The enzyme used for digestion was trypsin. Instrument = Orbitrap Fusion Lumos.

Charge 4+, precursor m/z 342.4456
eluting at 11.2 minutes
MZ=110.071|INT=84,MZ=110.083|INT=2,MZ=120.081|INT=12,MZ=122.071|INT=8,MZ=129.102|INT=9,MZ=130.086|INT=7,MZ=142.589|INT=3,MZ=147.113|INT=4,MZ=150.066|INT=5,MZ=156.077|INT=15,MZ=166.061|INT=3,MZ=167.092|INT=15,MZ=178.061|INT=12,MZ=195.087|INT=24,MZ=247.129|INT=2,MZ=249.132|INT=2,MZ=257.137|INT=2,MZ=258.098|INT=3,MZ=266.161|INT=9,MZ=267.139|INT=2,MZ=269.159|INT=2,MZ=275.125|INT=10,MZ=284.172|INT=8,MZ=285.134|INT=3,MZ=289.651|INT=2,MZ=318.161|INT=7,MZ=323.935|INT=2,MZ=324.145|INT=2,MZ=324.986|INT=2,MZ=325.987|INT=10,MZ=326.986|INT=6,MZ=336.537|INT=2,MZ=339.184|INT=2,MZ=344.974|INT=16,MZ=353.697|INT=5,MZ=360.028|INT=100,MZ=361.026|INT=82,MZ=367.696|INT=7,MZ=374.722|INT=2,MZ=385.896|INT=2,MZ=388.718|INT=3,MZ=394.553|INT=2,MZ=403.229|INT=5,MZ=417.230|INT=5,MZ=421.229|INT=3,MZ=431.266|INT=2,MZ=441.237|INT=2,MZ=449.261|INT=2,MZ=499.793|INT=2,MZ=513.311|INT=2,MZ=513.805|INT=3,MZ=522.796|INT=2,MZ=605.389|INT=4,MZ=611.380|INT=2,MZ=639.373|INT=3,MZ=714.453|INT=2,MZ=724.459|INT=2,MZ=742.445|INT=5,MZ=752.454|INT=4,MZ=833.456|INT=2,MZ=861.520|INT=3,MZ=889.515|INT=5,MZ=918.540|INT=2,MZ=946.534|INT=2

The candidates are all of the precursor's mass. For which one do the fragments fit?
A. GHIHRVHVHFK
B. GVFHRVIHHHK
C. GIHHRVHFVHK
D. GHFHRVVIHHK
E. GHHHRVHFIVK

(D)

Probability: 0.99
Matched peaks: 110.07 [H immonium] | 120.08 [F immonium] | 129.10 [y1-H2O] | 130.09 [y1-NH3] | 142.59 [y2^2+] | 147.11 [y1] | 167.09 [a2] | 195.09 [b2] | 266.16 [y2-H2O] | 284.17 [y2] | 318.16 [b5^2+] | 324.15 [b3-H2O] | 367.70 [b6^2+] | 417.23 [b7^2+] | 421.23 [y3] | 441.24 [FHR internal] | 513.31 [y8^2+] | 833.46 [b7] | 918.54 [a8] | 946.53 [b8]